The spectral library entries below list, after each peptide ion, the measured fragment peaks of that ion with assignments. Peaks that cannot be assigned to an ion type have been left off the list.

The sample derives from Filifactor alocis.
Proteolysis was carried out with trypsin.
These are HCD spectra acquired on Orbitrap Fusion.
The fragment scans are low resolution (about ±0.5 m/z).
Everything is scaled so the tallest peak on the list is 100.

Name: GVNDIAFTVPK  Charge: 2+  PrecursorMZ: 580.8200
- 244.16: I = 100 = y2
- 662.32: I = 69 = y6
- 775.40: I = 34 = y7
- 1004.43: I = 32 = y9
- 343.10: I = 31 = y3
- 591.32: I = 25 = y5
- 663.26: I = 21 = y6 13C
- 157.08: I = 20 = b2
- 386.11: I = 20 = b4
- 226.18: I = 15 = y2-H2O
- 444.30: I = 15 = y4
- 1005.40: I = 14 = y9 13C
- 271.07: I = 13 = b3
- 890.40: I = 12 = y8
- 147.02: I = 10 = y1
- 471.16: I = 10 = a5
- 891.33: I = 6 = y8 13C
- 987.39: I = 6 = y9-NH3
- 818.33: I = 6 = b8
- 387.13: I = 6 = b4 13C
- 776.37: I = 5 = y7 13C
- 644.28: I = 5 = y6-H2O
- 900.40: I = 5 = b9-NH3
Probability correct: 0.99

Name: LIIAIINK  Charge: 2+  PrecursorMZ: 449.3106
- 199.10: I = 100 = a2
- 671.35: I = 48 = y6
- 227.08: I = 34 = b2
- 261.08: I = 34 = y2
- 558.34: I = 30 = y5
- 374.23: I = 28 = y3
- 672.36: I = 18 = y6 13C
- 487.22: I = 17 = y4
- 411.31: I = 8 = b4
- 559.38: I = 6 = y5 13C
- 375.15: I = 4 = y3 13C
- 340.18: I = 4 = b3
- 243.11: I = 4 = y2-H2O
- 147.10: I = 4 = y1
- 488.25: I = 3 = y4 13C
- 654.37: I = 3 = y6-NH3
- 336.30: I = 2 = y6(2+)
Probability correct: 0.99

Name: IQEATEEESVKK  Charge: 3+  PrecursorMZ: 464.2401
- 719.29: I = 100 = y6
- 275.19: I = 81 = y2
- 590.39: I = 72 = y5
- 475.25: I = 65 = y8(2+)
- 461.19: I = 58 = y4
- 242.12: I = 57 = b2
- 949.40: I = 56 = y8
- 848.37: I = 50 = y7
- 720.30: I = 47 = y6 13C
- 1020.45: I = 46 = y9
- 147.06: I = 45 = y1
- 510.79: I = 43 = y9(2+)
- 351.29: I = 30 = y6-H2O(2+)
- 258.12: I = 29 = y2-NH3
- 950.39: I = 27 = y8 13C
- 591.46: I = 26 = y5 13C
- 231.11: I = 26 = y4(2+)
- 442.29: I = 22 = b4
- 830.38: I = 22 = y7-H2O
- 849.34: I = 21 = y7 13C
- 225.04: I = 21 = b2-NH3
- 371.22: I = 21 = b3
- 343.10: I = 20 = a3
- 360.08: I = 19 = y6(2+)
- 424.87: I = 17 = y7(2+)
Probability correct: 0.99

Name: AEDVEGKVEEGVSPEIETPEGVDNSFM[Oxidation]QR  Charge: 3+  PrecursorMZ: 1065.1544
- 1295.39: I = 100 = y11
- 648.40: I = 79 = y11(2+)
- 1296.43: I = 66 = y11 13C
- 913.23: I = 39 = y7
- 1329.44: I = 35 = b13
- 1242.46: I = 35 = b12
- 1396.44: I = 30 = y12
- 828.34: I = 30 = b8
- 1330.42: I = 24 = b13 13C
- 1243.42: I = 23 = b12 13C
- 698.67: I = 22 = y12(2+)
- 798.28: I = 21 = y6
- 1069.35: I = 19 = y9
- 932.91: I = 19 = y16(2+)
- 1012.29: I = 16 = y8
- 315.99: I = 15 = b3
- 914.26: I = 15 = y7 13C
- 799.17: I = 14 = y6 13C
- 684.28: I = 13 = y5
- 1086.38: I = 13 = b10
- 957.25: I = 12 = b9
- 1312.51: I = 12 = b13-NH3
- 1311.51: I = 12 = b13-H2O
- 1525.56: I = 11 = y13
- 1070.41: I = 10 = y9 13C
- 1278.37: I = 10 = y11-NH3
- 896.20: I = 10 = y7-NH3
- 778.54: I = 10 = b15(2+)
- 884.24: I = 10 = y15(2+) or y24(3+)
- 729.28: I = 10 = b7
- 450.10: I = 10 = y3
Probability correct: 0.99